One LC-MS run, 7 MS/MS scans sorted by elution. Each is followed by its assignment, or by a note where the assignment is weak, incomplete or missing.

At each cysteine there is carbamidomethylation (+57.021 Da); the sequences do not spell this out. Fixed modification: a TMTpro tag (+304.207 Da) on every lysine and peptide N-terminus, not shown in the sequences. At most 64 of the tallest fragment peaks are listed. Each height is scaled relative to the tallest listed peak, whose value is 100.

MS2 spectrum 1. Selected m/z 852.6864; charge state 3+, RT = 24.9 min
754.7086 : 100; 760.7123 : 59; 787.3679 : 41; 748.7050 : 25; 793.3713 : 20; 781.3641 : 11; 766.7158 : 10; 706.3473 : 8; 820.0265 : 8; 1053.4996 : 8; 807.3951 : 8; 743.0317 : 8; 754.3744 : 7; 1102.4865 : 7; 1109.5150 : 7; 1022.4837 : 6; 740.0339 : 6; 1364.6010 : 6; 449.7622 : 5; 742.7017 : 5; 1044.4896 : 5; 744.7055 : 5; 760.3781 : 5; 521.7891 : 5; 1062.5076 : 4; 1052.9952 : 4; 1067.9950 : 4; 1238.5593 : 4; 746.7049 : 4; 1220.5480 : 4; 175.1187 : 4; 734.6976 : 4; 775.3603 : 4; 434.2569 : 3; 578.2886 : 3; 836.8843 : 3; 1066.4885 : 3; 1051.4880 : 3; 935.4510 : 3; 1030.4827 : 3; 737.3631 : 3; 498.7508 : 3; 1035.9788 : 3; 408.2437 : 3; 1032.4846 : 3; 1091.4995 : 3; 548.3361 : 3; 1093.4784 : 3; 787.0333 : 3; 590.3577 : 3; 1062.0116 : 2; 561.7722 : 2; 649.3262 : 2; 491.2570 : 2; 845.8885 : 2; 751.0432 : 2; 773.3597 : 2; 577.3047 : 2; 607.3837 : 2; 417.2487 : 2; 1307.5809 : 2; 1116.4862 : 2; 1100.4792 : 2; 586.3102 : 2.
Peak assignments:
  175.1187 y1
  408.2437 b4-H3PO4++
  434.2569 b1
  491.2570 y5
  498.7508 b5-H3PO4++
  578.2886 y6
  590.3577 b2
  649.3262 y7
  706.3473 y8
  807.3951 y9
  820.0265 p-H3PO4+++
  935.4510 y10
  1022.4837 y11
  1091.4995 y12-H2O
  1109.5150 y12
  1220.5480 y13-H2O
  1238.5593 y13
  1307.5809 y14-H3PO4
  1364.6010 y15-H3PO4
Peptide: ERS(ph)RT(ph)GS(ph)ESSQTGASATSGR
Estimated confidence: probable, 95%
PTMs: phosphorylation on S3, phosphorylation on T5 and phosphorylation on S7; Error: -0.1 ppm; Cleavages seen: 12 of 19

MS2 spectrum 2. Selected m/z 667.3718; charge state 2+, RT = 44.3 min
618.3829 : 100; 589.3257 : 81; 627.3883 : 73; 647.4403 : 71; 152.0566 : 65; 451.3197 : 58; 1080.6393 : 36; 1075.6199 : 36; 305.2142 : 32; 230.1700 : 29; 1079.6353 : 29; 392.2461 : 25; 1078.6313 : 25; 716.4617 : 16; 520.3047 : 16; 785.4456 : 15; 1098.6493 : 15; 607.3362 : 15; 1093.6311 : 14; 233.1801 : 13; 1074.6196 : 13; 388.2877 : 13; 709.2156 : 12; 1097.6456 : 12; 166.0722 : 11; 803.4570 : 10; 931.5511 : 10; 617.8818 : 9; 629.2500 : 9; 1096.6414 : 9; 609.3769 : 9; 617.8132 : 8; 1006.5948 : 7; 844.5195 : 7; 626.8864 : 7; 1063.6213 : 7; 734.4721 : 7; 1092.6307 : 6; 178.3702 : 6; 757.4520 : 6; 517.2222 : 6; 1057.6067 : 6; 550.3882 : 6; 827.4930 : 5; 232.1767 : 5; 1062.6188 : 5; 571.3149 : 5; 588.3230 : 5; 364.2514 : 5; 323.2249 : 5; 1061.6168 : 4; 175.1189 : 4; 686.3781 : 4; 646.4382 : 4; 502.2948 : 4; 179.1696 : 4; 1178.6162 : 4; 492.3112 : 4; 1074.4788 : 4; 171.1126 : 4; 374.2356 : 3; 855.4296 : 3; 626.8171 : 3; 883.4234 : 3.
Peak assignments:
  305.2142 whole tag
  364.2514 a1
  392.2461 b1
  451.3197 y1
  492.3112 a3
  502.2948 b3-H2O
  520.3047 b3
  550.3882 y2
  589.3257 b4-H3PO4
  618.3829 p-H3PO4++
  647.4403 y3
  686.3781 b5-H3PO4
  716.4617 y4-H3PO4
  785.4456 b6-H3PO4
  844.5195 y6-H3PO4
  855.4296 a6
  883.4234 b6
Peptide: SAGS(ph)PVK
Estimated confidence: likely, 75%

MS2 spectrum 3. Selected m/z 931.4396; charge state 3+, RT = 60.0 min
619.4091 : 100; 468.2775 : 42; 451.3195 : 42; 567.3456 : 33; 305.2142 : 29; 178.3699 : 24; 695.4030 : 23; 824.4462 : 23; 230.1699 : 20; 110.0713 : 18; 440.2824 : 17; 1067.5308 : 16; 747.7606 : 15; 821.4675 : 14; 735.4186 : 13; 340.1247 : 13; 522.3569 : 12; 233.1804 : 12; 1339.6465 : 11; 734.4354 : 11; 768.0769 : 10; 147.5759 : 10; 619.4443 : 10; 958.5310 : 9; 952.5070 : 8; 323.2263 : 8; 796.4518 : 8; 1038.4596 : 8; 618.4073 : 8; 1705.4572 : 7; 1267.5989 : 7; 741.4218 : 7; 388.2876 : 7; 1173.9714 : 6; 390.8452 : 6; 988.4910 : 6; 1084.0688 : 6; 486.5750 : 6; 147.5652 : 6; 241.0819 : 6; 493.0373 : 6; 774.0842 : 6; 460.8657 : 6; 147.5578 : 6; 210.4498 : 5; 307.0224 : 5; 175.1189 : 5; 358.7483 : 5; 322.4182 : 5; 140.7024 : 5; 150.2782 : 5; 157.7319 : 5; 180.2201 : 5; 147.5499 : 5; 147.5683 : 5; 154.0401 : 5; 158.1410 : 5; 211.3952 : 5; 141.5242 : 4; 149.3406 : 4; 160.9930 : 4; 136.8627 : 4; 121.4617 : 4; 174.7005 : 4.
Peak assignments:
  110.0713 imm. H
  305.2142 whole tag
  340.1247 internal HSD
  440.2824 a1
  451.3195 y1
  468.2775 b1
  522.3569 y2
  567.3456 b2
  619.4091 y3
  695.4030 b3
  734.4354 y4
  796.4518 a4
  821.4675 y5
  824.4462 b4
  952.5070 b5
  958.5310 y6
  1038.4596 b17-H3PO4++
  1067.5308 b6
  1339.6465 b9
Peptide: YVQEQDSGQSGS(ph)PSHSDPAK
Estimated confidence: possible, 50%
Not ruled out: YVQEQDSGQSGSPS(ph)HSDPAK (unlikely, 30%); YVQEQDSGQS(ph)GSPSHSDPAK (unlikely, 15%)

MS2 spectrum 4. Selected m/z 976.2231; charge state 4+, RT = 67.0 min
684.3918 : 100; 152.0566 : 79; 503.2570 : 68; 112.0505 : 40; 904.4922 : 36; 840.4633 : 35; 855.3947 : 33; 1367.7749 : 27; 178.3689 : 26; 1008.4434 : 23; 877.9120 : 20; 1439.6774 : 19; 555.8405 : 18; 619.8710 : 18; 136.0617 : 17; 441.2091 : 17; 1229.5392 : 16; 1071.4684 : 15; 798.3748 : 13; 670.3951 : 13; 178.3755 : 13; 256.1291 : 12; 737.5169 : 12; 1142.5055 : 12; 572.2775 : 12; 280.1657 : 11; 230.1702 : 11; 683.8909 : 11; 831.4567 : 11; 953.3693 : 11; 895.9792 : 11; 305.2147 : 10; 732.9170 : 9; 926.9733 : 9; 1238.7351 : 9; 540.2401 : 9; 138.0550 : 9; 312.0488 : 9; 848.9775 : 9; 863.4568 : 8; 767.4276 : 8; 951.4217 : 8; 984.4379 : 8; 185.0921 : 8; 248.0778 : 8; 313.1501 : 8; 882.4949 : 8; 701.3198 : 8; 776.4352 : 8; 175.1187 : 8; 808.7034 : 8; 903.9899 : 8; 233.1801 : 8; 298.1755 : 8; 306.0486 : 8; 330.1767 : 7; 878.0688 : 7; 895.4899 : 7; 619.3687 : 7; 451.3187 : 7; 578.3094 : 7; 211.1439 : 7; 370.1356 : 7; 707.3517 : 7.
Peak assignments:
  175.1187 y1
  185.0921 internal PS
  211.1439 internal PL
  256.1291 internal PAS
  280.1657 internal SPL-H2O
  298.1755 internal SPL
  305.2147 whole tag
  313.1501 internal PSQ
  441.2091 internal PSQQ
  503.2570 y5
  555.8405 b5++
  572.2775 y6-H3PO4
  619.8710 b6++
  684.3918 b7++
  701.3198 y7-H3PO4
  732.9170 b8++
  737.5169 b1
  767.4276 b9-H2O++
  776.4352 b9++
  798.3748 y8-H3PO4
  831.4567 b10-H2O++
  840.4633 b10++
  855.3947 y9-H3PO4
  895.4899 b11-H2O++
  895.9792 b11-NH3++
  904.4922 b11++
  953.3693 y9
  984.4379 y10-H3PO4
  1071.4684 y11-H3PO4
  1142.5055 y12-H3PO4
  1229.5392 y13-H3PO4
  1238.7351 b6
  1367.7749 b7
  1439.6774 y15-H3PO4
Peptide: KANSTQEPSQQPASSGASPLSASEGPES(ph)PGSSR
Estimated confidence: confident, 99%
PTMs: phosphorylation on S28; Error: +0.2 ppm; Cleavages seen: 11 of 32

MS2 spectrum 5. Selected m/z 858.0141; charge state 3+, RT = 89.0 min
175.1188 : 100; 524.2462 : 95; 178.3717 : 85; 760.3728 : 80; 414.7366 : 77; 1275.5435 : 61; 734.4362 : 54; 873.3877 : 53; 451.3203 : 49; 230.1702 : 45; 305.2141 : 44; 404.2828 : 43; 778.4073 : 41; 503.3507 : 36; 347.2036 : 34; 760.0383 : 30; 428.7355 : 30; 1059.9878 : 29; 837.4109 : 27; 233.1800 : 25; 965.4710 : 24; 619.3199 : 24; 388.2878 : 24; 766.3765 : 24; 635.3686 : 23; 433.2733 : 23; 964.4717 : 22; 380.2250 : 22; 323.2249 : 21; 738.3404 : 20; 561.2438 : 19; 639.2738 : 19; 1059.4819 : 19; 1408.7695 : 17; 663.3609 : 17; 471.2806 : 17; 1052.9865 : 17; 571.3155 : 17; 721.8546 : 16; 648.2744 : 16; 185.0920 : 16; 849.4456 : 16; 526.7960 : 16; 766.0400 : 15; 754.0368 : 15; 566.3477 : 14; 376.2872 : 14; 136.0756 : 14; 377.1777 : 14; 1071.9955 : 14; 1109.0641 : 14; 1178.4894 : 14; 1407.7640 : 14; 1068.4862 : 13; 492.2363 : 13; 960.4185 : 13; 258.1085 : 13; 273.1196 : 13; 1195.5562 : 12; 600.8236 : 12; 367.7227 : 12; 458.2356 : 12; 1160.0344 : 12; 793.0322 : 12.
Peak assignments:
  175.1188 y1
  273.1196 y2-NH3
  305.2141 whole tag
  377.1777 y3
  380.2250 b4-H3PO4++
  433.2733 b1
  492.2363 b6-H3PO4++
  524.2462 y4
  639.2738 y5
  738.3404 y6
  837.4109 y7
  965.4710 y8
  1195.5562 y10
Peptide: QTRS(ph)S(ph)GS(ph)ETEQVVDFSDR
Estimated confidence: possible, 60%
Not ruled out: QT(ph)RSS(ph)GS(ph)ETEQVVDFSDR (unlikely, 25%); QT(ph)RS(ph)SGS(ph)ETEQVVDFSDR (unlikely, 5%)

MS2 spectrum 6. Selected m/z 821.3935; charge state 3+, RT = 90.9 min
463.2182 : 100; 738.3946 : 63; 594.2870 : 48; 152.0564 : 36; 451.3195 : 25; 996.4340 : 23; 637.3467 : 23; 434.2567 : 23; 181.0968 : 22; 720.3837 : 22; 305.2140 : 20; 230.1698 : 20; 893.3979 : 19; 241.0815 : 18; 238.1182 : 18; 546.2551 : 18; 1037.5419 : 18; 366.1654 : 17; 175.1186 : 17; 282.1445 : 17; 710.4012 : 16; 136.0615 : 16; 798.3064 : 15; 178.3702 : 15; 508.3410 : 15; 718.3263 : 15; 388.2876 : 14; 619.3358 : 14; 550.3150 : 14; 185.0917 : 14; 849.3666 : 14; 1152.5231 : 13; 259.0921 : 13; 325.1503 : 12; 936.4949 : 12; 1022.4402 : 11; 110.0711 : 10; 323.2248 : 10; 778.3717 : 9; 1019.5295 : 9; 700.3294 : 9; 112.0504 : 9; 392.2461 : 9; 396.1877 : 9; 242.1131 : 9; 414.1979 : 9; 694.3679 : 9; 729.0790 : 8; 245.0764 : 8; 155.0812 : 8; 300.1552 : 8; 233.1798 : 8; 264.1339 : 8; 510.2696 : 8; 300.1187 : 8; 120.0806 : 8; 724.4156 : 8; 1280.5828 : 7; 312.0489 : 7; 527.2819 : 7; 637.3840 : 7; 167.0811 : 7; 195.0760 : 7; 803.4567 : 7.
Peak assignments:
  242.1131 internal PGS
  264.1339 internal PPS-H2O
  282.1445 internal PPS
  300.1552 internal TPT
  305.2140 whole tag
  366.1654 y3
  392.2461 b1
  414.1979 internal PGSTA
  463.2182 y4
  527.2819 internal PGSTAI
  546.2551 y5-H3PO4
  550.3150 b3
  619.3358 b4-H2O
  637.3467 b4
  700.3294 y7-H3PO4
  710.4012 a5
  720.3837 b5-H2O
  738.3946 b5
  798.3064 y7
  936.4949 b7
  1019.5295 b8-H2O
  1037.5419 b8
Peptide: SGTSTPTTPGSTAITPGT(ph)PPSY
Estimated confidence: probable, 85%
PTMs: phosphorylation on T18; Error: +0.0 ppm; Cleavages seen: 9 of 21

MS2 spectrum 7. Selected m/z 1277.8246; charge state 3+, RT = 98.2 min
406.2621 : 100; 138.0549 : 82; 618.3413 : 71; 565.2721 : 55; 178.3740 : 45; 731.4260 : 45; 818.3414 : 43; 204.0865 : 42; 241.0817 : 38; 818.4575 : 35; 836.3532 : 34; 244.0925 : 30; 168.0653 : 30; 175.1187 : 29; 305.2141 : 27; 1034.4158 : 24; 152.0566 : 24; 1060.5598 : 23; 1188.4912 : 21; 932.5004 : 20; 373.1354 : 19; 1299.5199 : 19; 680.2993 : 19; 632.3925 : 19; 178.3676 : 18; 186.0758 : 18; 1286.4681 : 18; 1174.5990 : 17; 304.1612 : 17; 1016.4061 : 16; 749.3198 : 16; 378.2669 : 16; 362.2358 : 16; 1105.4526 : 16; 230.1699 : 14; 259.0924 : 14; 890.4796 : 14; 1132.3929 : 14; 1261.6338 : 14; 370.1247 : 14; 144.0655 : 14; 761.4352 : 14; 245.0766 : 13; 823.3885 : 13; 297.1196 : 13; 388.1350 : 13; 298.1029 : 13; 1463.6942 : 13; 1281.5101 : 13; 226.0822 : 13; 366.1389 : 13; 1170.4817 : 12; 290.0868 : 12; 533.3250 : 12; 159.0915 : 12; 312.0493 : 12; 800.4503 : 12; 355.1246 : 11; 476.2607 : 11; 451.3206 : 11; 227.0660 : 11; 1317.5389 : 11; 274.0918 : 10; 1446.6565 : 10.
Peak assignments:
  159.0915 imm. W
  175.1187 y1
  304.1612 y2
  305.2141 whole tag
  355.1246 internal NEE-H2O
  373.1354 internal NEE
  378.2669 a1
  406.2621 b1
  565.2721 y4
  618.3413 b3
  680.2993 y5
  731.4260 b4
  749.3198 y6-H3PO4
  800.4503 b5-H2O
  818.4575 b5
  836.3532 y7-H3PO4
  932.5004 b6
  1060.5598 b7
  1132.3929 y9-H3PO4
  1174.5990 b8
  1261.6338 b9
  1446.6565 b11-NH3
  1463.6942 b11
Peptide: TPDLSNQNSSDQANEEWET(ph)AS(ph)ESS(ph)DFNER
Estimated confidence: probable, 85%
Not ruled out: TPDLSNQNSSDQANEEWET(ph)AS(ph)ES(ph)SDFNER (unlikely, 5%)
PTMs: phosphorylation on T19, phosphorylation on S21 and phosphorylation on S24; Error: +1.4 ppm; Cleavages seen: 13 of 28

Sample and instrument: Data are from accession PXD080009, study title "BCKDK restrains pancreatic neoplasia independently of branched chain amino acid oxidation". Species sampled: Mus musculus. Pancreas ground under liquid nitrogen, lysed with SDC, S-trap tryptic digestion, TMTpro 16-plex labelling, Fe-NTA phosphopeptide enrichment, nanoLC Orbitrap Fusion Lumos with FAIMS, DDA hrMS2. Conditions of this sample: material: pancreas tissue; extract: phosphopeptide enrichment (Fe-NTA). Digestion enzyme: trypsin. MS2 spectra: HCD, acquired on Orbitrap Fusion Lumos.